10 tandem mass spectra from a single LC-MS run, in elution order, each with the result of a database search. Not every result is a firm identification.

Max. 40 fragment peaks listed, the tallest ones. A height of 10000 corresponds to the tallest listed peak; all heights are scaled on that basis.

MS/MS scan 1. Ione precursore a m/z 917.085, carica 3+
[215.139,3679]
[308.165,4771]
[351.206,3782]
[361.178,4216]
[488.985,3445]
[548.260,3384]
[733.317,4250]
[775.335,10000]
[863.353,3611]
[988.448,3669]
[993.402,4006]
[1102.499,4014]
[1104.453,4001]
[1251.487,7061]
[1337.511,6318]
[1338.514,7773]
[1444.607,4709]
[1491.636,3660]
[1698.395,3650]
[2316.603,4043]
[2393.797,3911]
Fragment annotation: none
Proposed peptide: no reliable match
Neutral mass: 2748.233 Da

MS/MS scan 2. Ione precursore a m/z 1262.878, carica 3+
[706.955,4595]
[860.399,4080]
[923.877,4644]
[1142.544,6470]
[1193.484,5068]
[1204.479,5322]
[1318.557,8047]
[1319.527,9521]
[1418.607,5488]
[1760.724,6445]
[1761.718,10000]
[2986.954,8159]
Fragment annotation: 860.399 [y7], 1142.544 [b10], 1204.479 [y10], 1760.724 [y15], 1761.718 [y15+i]
Proposed peptide: IETDKNNNNVNDNVNDNVNDNVNDNDNDNDINR
Confidence: 60%
Alternatives: none found
Neutral mass: 3785.612 Da

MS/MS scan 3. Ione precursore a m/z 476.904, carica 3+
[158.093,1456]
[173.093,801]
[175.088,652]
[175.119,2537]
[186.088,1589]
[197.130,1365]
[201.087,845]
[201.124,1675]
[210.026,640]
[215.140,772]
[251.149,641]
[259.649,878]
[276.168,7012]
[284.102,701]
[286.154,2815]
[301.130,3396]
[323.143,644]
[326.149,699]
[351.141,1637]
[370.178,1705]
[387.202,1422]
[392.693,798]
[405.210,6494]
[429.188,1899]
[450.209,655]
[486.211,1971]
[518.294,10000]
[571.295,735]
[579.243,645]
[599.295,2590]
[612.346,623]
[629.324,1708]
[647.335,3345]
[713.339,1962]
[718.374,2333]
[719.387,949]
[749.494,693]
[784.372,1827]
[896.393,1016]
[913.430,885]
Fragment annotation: none
Proposed peptide: not identified
Neutral mass: 1427.690 Da

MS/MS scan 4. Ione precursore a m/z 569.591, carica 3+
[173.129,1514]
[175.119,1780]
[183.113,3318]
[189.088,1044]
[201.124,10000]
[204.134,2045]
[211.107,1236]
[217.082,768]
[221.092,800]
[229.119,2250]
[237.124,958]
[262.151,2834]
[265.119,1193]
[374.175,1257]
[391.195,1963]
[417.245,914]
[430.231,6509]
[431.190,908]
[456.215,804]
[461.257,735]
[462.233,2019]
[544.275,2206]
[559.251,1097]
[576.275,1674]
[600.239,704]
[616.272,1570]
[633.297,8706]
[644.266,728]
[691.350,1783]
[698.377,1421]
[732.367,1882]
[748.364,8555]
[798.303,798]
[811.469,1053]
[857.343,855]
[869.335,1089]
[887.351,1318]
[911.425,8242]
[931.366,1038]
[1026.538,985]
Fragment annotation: none
Proposed peptide: no confident match
Neutral mass: 1705.751 Da

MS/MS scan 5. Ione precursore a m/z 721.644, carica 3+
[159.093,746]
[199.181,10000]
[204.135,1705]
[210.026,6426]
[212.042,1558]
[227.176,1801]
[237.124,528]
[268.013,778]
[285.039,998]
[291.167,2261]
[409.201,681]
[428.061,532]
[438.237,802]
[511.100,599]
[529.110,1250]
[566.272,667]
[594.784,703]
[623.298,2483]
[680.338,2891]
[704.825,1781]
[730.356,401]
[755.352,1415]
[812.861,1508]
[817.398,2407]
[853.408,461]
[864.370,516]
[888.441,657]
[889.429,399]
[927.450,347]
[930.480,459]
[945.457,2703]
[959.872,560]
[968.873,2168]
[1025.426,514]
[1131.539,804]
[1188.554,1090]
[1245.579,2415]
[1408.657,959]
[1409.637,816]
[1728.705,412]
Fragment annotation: none
Proposed peptide: none found
Neutral mass: 2161.910 Da

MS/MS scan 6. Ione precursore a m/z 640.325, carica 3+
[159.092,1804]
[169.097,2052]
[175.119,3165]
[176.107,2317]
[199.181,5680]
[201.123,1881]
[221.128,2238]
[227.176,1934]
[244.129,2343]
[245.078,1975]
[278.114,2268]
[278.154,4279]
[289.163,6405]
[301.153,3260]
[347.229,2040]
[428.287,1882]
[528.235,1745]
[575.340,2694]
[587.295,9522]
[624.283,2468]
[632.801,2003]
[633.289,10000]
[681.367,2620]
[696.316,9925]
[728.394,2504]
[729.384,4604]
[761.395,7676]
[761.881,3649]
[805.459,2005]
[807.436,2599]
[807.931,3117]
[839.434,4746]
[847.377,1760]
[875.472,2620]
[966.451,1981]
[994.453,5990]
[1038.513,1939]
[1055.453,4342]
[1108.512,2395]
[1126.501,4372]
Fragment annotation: none
Proposed peptide: not identified
Neutral mass: 1917.953 Da

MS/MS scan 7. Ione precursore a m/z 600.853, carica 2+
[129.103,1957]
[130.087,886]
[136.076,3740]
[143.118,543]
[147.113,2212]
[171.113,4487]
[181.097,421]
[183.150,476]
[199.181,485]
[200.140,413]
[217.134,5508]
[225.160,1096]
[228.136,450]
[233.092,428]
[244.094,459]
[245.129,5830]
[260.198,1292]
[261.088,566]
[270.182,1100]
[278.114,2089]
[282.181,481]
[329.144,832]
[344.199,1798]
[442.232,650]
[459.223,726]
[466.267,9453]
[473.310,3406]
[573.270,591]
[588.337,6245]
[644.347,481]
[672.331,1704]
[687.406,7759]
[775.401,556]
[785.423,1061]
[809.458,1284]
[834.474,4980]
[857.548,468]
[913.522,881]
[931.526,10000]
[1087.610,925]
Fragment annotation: 129.103 [y1-H2O], 130.087 [y1-NH3], 143.118 [a2], 147.113 [y1], 171.113 [b2], 260.198 [y2], 270.182 [b3], 466.267 [y9²⁺], 785.423 [y8-H2O], 913.522 [y9-H2O], 931.526 [y9]
Proposed peptide: GLVKEANTGAIK
Confidence: 75%
Alternatives: none found
Neutral mass: 1199.691 Da

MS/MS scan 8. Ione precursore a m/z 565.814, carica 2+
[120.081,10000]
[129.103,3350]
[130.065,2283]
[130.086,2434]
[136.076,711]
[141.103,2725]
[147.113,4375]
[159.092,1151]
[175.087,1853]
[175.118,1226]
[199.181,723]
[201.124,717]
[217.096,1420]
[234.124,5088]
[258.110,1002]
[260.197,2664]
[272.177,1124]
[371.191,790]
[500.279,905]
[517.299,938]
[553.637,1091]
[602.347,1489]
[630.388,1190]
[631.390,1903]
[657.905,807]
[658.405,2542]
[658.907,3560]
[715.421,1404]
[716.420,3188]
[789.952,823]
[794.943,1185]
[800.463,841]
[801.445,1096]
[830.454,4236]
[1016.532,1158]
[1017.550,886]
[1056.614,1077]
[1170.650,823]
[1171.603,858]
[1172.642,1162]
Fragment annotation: none
Proposed peptide: no reliable match
Neutral mass: 1129.613 Da

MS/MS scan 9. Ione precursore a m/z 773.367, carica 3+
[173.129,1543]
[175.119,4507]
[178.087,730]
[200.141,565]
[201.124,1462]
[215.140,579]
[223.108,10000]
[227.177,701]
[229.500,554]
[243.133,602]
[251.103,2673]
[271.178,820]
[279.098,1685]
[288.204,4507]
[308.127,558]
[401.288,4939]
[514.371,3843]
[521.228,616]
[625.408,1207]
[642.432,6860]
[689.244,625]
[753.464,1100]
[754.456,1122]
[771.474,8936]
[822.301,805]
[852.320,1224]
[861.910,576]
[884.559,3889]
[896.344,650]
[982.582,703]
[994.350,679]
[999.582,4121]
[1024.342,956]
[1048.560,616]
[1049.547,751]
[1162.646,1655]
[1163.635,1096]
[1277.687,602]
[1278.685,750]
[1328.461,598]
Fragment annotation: none
Proposed peptide: no confident match
Neutral mass: 2317.079 Da

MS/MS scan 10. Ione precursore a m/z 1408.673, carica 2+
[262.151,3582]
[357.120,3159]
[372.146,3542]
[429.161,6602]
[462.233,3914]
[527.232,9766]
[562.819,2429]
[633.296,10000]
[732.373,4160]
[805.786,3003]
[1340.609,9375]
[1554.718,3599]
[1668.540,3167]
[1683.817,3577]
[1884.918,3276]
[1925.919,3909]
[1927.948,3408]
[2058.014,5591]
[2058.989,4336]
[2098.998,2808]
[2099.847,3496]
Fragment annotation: none
Proposed peptide: unidentified
Neutral mass: 2815.331 Da

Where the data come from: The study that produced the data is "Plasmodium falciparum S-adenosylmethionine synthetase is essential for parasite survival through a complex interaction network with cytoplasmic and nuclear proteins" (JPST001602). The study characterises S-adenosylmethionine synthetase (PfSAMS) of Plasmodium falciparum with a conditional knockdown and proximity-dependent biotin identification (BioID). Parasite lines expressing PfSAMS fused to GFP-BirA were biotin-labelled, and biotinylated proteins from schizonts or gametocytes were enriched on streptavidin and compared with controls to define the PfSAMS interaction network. Biotin labelling (50 µM); streptavidin bead enrichment; SP3 tryptic digestion; nanoLC on HSS-T3 C18 with a 40-min gradient; Orbitrap Exploris 480 positive-mode DDA Top10; label-free quantification in MaxQuant; three technical replicates. Recorded for this sample: organism: Plasmodium falciparum; strain: NF54; extract: streptavidin pull-down of biotinylated proteins; method: nanoLC-MS/MS Orbitrap Exploris 480 DDA positive mode. Digest: trypsin. Fragmentation = HCD.